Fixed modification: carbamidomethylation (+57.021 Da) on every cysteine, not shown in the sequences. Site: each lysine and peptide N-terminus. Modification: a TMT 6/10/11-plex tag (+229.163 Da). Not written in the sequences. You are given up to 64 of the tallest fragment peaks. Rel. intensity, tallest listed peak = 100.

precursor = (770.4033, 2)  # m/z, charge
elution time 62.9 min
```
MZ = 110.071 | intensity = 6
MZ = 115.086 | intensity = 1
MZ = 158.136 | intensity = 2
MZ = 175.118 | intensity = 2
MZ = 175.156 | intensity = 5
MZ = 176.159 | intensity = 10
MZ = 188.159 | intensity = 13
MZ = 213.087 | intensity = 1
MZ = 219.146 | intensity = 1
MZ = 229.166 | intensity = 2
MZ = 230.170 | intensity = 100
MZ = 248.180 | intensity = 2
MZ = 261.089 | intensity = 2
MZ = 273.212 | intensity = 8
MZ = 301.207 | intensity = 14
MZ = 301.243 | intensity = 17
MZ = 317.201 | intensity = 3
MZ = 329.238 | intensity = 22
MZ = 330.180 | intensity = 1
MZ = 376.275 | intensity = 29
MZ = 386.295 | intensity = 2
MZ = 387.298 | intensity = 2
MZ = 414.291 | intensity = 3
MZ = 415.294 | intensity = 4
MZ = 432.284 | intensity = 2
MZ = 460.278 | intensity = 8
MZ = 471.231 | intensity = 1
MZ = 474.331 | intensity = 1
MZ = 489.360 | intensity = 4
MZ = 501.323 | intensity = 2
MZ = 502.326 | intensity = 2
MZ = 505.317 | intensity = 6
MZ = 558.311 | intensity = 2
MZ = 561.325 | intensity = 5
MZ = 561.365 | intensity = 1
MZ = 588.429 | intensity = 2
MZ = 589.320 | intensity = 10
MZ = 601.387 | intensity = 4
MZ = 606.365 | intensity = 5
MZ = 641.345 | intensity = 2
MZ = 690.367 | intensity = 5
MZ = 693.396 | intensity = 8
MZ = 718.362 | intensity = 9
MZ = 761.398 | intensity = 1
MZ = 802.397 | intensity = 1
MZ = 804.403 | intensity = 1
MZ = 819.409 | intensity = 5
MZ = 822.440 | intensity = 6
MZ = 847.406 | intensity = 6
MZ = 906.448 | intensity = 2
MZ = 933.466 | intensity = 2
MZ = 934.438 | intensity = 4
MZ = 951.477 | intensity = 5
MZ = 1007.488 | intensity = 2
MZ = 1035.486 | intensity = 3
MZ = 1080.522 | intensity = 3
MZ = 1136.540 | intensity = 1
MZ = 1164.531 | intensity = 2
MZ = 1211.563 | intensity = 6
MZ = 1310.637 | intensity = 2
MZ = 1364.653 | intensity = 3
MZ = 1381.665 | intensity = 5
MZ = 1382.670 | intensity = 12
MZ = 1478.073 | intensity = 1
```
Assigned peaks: y1+ (376.275); y2+ (505.317); y3+ (606.365); y4+ (693.396); y5+ (822.440); y6+ (951.477); y7+ (1080.522); y8+ (1211.563); b1+ (329.238); b2+ (460.278); b3+ (589.320); b4+ (718.362); b5+ (847.406); b6+ (934.438); b7+ (1035.486); b8+ (1164.531); y6-H2O+ (933.466); a1+ (301.243); a2+ (432.284); a3+ (561.325); a4+ (690.367); a5+ (819.409); a6+ (906.448); a7+ (1007.488); a8+ (1136.540); precursor-H2O++ (761.398); whole tag (230.170)
Likeliest peptide: VMEEESTEK (99%)
Chemical formula: C59[13C]8H112N12[15N]2O24S | Mass error: +1.1 ppm | Bonds covered: 8 of 8 | Protein: La-related protein 7 (LARP7, Q4G0J3) | Protein positions: 11-19 | Species: Homo sapiens

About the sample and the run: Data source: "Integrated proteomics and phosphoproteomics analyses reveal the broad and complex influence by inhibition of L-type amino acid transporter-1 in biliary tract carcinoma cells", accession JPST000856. Source species: Homo sapiens. Experimental condition: strain: KKU-213; material: biliary tract cancer cells; extract: whole proteome. The sample was digested using trypsin. Acquired on Q Exactive.